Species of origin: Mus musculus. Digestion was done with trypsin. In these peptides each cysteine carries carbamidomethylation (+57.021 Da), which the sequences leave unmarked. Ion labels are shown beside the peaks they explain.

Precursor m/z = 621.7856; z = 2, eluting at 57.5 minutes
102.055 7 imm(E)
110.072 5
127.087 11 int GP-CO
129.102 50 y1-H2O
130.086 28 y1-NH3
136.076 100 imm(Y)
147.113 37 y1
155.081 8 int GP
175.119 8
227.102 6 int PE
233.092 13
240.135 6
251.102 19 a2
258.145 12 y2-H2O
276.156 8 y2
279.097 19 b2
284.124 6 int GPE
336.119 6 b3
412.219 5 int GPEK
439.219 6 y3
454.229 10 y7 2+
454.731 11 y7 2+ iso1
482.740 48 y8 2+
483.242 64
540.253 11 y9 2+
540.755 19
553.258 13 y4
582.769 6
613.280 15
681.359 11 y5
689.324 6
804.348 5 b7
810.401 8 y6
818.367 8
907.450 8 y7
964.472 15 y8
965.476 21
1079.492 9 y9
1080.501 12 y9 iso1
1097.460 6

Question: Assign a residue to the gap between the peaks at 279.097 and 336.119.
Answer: The distance between the peaks is 57.022, which fits the residue mass of glycine (G), 57.021.

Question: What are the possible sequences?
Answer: YDGPEKNYEK (99%)

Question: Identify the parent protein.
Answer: NADH dehydrogenase [ubiquinone] 1 beta subcomplex subunit 5, mitochondrial (Ndufb5, Q9CQH3), residues 126 to 135.